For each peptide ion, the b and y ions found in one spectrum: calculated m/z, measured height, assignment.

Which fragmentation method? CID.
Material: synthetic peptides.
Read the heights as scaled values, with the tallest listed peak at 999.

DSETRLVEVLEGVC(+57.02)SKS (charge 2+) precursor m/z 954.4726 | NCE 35
896.959 [999] [y16^2]
1271.648 [616] [b11]
1029.521 [581] [b9]
1427.738 [561] [b13]
1142.605 [482] [b10]
930.453 [454] [b8]
788.922 [378] [y14^2]
879.424 [358] [y8]
637.297 [263] [y6]
801.410 [237] [b7]
481.208 [207] [y4]
901.951 [206] [b16^2]
1587.768 [180] [b14]
766.340 [179] [y7]
978.492 [177] [y9]
1107.535 [157] [y10]
1328.669 [139] [b12]
853.443 [109] [y15^2]
1674.800 [107] [b15]
702.342 [62] [b6]
589.258 [57] [b5]
1319.688 [48] [y12]
1206.604 [42] [y11]
515.264 [36] [b9^2]
664.838 [36] [b12^2]
321.177 [34] [y3]
580.276 [28] [y5]
794.388 [26] [b14^2]
837.904 [25] [b15^2]
714.372 [24] [b13^2]
571.806 [24] [b10^2]
636.328 [21] [b11^2]
738.398 [18] [y13^2]
554.271 [11] [y10^2]
660.347 [10] [y12^2]
465.730 [10] [b8^2]
332.109 [10] [b3]
1576.836 [10] [y14]
1475.789 [8] [y13]
433.157 [7] [b4]
440.216 [5] [y8^2]
1705.879 [1] [y15]
1792.911 [1] [y16]

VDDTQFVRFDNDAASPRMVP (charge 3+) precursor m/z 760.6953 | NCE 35
686.365 [999] [y6]
738.357 [659] [y13^2]
797.860 [512] [b14^2]
343.686 [332] [y6^2]
1083.008 [310] [b19^2]
726.823 [284] [b12^2]
861.425 [214] [y15^2]
706.304 [200] [b6]
787.891 [172] [y14^2]
828.440 [157] [y8]
669.310 [134] [b11^2]
961.474 [123] [b8]
1594.713 [119] [b14]
1033.473 [110] [b18^2]
1033.492 [110] [y18^2]
943.467 [81] [y9]
660.306 [73] [y12^2]
612.288 [73] [b10^2]
925.454 [73] [y16^2]
805.373 [72] [b7]
975.978 [63] [y17^2]
559.236 [54] [b5]
889.903 [52] [b16^2]
1057.510 [50] [y10]
379.205 [47] [y7^2]
431.177 [36] [b4]
502.281 [36] [y4]
529.258 [34] [y10^2]
1223.569 [34] [b10]
472.237 [34] [y9^2]
967.953 [31] [b17^2]
1108.542 [30] [b9]
330.130 [25] [b3]
481.241 [23] [b8^2]
599.333 [22] [y5]
1523.676 [22] [b13]
1319.605 [13] [y12]
1337.612 [11] [b11]
841.376 [10] [b15^2]
300.170 [6] [y5^2]

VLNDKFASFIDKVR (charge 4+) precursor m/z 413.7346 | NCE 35
480.593 [999] [y12^3]
518.288 [777] [y13^3]
541.803 [51] [y9^2]
361.538 [45] [y9^3]
213.160 [42] [b2]
468.269 [32] [y8^2]
442.579 [26] [y11^3]
432.751 [21] [y7^2]
404.236 [18] [y10^3]
517.309 [17] [y4]
663.364 [12] [y11^2]
605.851 [10] [y10^2]
389.235 [9] [y6^2]
201.645 [7] [y3^2]
315.700 [7] [y5^2]
570.325 [7] [b5]
274.187 [6] [y2]
630.393 [6] [y5]
402.282 [6] [y3]
259.158 [5] [y4^2]
285.666 [3] [b5^2]
327.203 [3] [b3]
720.386 [3] [y12^2]
359.200 [2] [b6^2]
175.119 [2] [y1]
625.824 [2] [b11^2]
717.393 [1] [b6]
394.719 [1] [b7^2]
875.462 [1] [b8]
689.872 [1] [b12^2]
460.250 [1] [b12^3]
210.803 [1] [y5^3]
438.235 [1] [b8^2]
777.462 [1] [y6]
568.311 [1] [b10^2]
1022.531 [1] [b9]
493.273 [1] [b13^3]
776.928 [1] [y13^2]
173.108 [1] [y4^3]
511.769 [1] [b9^2]
788.430 [1] [b7]
935.531 [1] [y8]
864.494 [1] [y7]

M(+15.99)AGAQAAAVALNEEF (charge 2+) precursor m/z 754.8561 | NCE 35
787.377 [999] [b9]
722.336 [990] [y6]
971.498 [467] [b11]
858.414 [270] [b10]
688.308 [233] [b8]
651.298 [217] [y5]
538.214 [208] [y4]
821.404 [199] [y7]
892.441 [142] [y8]
617.271 [117] [b7]
1085.541 [81] [b12]
1214.583 [68] [b13]
1034.515 [44] [y10]
546.234 [43] [b6]
963.478 [42] [y9]
475.197 [34] [b5]
1343.626 [22] [b14]
424.171 [21] [y3]
295.129 [17] [y2]
1162.574 [12] [y11]
347.138 [7] [b4]
276.101 [7] [b3]
1233.611 [5] [y12]
219.080 [2] [b2]

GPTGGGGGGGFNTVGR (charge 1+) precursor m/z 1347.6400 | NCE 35
1193.566 [999] [y14]
1092.518 [967] [y13]
1035.497 [288] [y12]
916.391 [269] [b12]
978.475 [240] [y11]
864.432 [229] [y9]
921.454 [196] [y10]
807.411 [179] [y8]
1116.507 [176] [b14]
1173.528 [164] [b15]
1290.619 [158] [y15]
750.389 [146] [y7]
1017.438 [138] [b13]
693.368 [90] [y6]
802.348 [89] [b11]
546.299 [85] [y5]
432.257 [83] [y4]
598.258 [73] [b9]
655.279 [64] [b10]
541.237 [62] [b8]
484.215 [47] [b7]
427.194 [21] [b6]

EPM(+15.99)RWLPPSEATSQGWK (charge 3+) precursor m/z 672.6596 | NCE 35
594.288 [999] [y11^2]
1187.569 [260] [y11]
829.403 [126] [b6]
1090.516 [68] [y10]
650.830 [57] [y12^2]
415.205 [44] [b6^2]
605.304 [39] [y5]
706.337 [39] [b12^2]
706.352 [39] [y6]
777.389 [38] [y7]
935.433 [30] [b16^2]
512.258 [26] [b8^2]
389.198 [26] [y7^2]
390.214 [22] [y3]
926.455 [21] [b7]
463.731 [20] [b7^2]
813.883 [19] [b14^2]
620.295 [18] [b10^2]
906.432 [17] [y8]
555.774 [15] [b9^2]
518.272 [15] [y4]
943.965 [14] [y16^2]
743.870 [14] [y13^2]
993.464 [13] [y9]
821.920 [12] [y14^2]
895.438 [10] [y15^2]
530.239 [9] [b4]
374.138 [9] [b3]
842.393 [9] [b15^2]
545.762 [8] [y10^2]
716.318 [7] [b5]
333.192 [6] [y2]
497.235 [5] [y9^2]
1023.508 [3] [b8]
227.103 [3] [b2]
1239.583 [1] [b10]
1300.653 [1] [y12]
1110.540 [1] [b9]
749.853 [1] [b13^2]

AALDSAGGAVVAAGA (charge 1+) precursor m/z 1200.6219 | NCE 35
1054.553 [999] [b13]
1111.574 [972] [b14]
912.479 [596] [b11]
983.516 [562] [b12]
813.410 [432] [b10]
714.342 [201] [b9]
1129.585 [96] [y14]
743.405 [44] [y10]
672.367 [40] [y9]
615.346 [37] [y8]
558.325 [31] [y7]
945.464 [22] [y12]
643.305 [17] [b8]
1058.548 [16] [y13]
830.437 [13] [y11]
458.225 [11] [b5]
371.193 [8] [b4]
529.262 [8] [b6]

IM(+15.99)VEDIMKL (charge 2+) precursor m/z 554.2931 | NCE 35
847.459 [999] [y7]
848.389 [692] [b7]
261.127 [354] [b2]
748.391 [253] [y6]
488.746 [234] [b8^2]
260.197 [217] [y2]
497.751 [201] [y8^2]
504.321 [151] [y4]
717.349 [147] [b6]
604.265 [123] [b5]
489.238 [121] [b4]
994.495 [114] [y8]
619.348 [104] [y5]
391.237 [103] [y3]
360.195 [87] [b3]
976.484 [65] [b8]
424.233 [18] [y7^2]
310.178 [3] [y5^2]

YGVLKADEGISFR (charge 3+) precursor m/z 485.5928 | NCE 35
646.354 [999] [y12^2]
409.219 [599] [y3]
568.309 [514] [y10^2]
617.843 [431] [y11^2]
933.468 [172] [b9]
579.325 [167] [y5]
221.092 [148] [b2]
511.767 [104] [y9^2]
320.160 [96] [b3]
523.779 [81] [b10^2]
522.303 [81] [y4]
467.237 [76] [b9^2]
322.187 [64] [y2]
876.446 [48] [b8]
438.727 [46] [b8^2]
433.245 [44] [b4]
261.655 [44] [y4^2]
374.205 [39] [b7^2]
708.367 [36] [y6]
894.432 [34] [y8]
412.201 [33] [y7^2]
567.295 [26] [b11^2]
747.404 [25] [b7]
561.340 [22] [b5]
205.113 [18] [y3^2]
290.166 [18] [y5^2]
175.119 [15] [y1]
823.394 [15] [y7]
281.173 [11] [b5^2]
447.719 [11] [y8^2]
632.377 [11] [b6]
354.687 [6] [y6^2]
1046.552 [5] [b10]
1022.527 [3] [y9]
316.692 [2] [b6^2]
1133.584 [1] [b11]
1135.611 [1] [y10]

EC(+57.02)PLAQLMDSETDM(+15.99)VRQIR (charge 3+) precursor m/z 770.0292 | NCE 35
1010.942 [999] [b17^2]
869.417 [879] [y14^2]
805.387 [853] [y13^2]
904.935 [676] [y15^2]
748.845 [465] [y12^2]
683.325 [270] [y11^2]
290.081 [118] [b2]
517.774 [89] [y8^2]
571.254 [79] [b5]
671.431 [74] [y5]
699.313 [73] [b6]
818.466 [60] [y6]
582.296 [57] [y9^2]
933.493 [55] [y7]
961.477 [46] [y16^2]
625.812 [38] [y10^2]
409.737 [33] [y6^2]
500.217 [31] [b4]
467.250 [26] [y7^2]
1090.019 [25] [y18^2]
812.397 [25] [b7]
943.438 [25] [b8]
572.363 [24] [y4]
946.913 [24] [b16^2]
1034.541 [22] [y8]
288.203 [17] [y2]
416.262 [11] [y3]
387.133 [11] [b3]
1058.464 [10] [b9]
1163.584 [9] [y9]
1250.616 [9] [y10]
1365.643 [9] [y11]
1145.497 [7] [b10]
336.219 [5] [y5^2]
1375.587 [5] [b12]
1892.819 [3] [b16]
1274.539 [2] [b11]

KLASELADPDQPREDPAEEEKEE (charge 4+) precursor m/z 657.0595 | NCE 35
917.453 [999] [b17^2]
588.292 [946] [b16^3]
599.931 [750] [y15^3]
899.392 [709] [y15^2]
833.408 [571] [b15^2]
826.726 [561] [b22^3]
828.446 [505] [b8]
792.326 [469] [y6]
611.971 [385] [b17^3]
981.974 [322] [b18^2]
534.241 [285] [y4]
881.934 [274] [b16^2]
793.352 [271] [y13^2]
729.323 [259] [y12^2]
638.273 [257] [y16^3]
956.906 [247] [y16^2]
584.796 [210] [b11^2]
642.382 [188] [b6]
697.999 [175] [b19^3]
414.727 [171] [b8^2]
713.419 [168] [b7]
405.198 [136] [y3]
529.237 [133] [y13^3]
529.298 [133] [b5]
396.667 [131] [y6^2]
663.283 [106] [y5]
480.711 [95] [y8^2]
795.351 [83] [y21^3]
992.424 [68] [y17^2]
741.013 [67] [b20^3]
850.866 [54] [y14^2]
520.767 [54] [b10^2]
783.712 [53] [b21^3]
357.213 [49] [b7^2]
602.746 [48] [y10^2]
332.145 [43] [y5^2]
699.647 [38] [y18^3]
1040.526 [37] [b10]
1046.495 [30] [b19^2]
960.416 [30] [y8]
313.223 [26] [b3]
463.253 [25] [b9^2]
1168.584 [22] [b11]
863.363 [19] [y7]
1111.016 [19] [b20^2]
242.186 [18] [b2]
538.225 [16] [y9^2]
400.255 [15] [b4]
486.551 [15] [y12^3]
711.373 [15] [b13^2]
925.499 [13] [b9]
633.322 [13] [b12^2]
277.103 [13] [y2]
321.695 [12] [b6^2]
454.200 [7] [y11^3]
200.631 [7] [b4^2]
680.797 [4] [y11^2]
567.580 [3] [y14^3]
1075.443 [2] [y9]
1175.064 [2] [b21^2]
432.185 [2] [y7^2]
661.952 [2] [y17^3]
1192.522 [1] [y21^2]
771.672 [1] [y20^3]
1048.966 [1] [y18^2]
203.103 [1] [y3^2]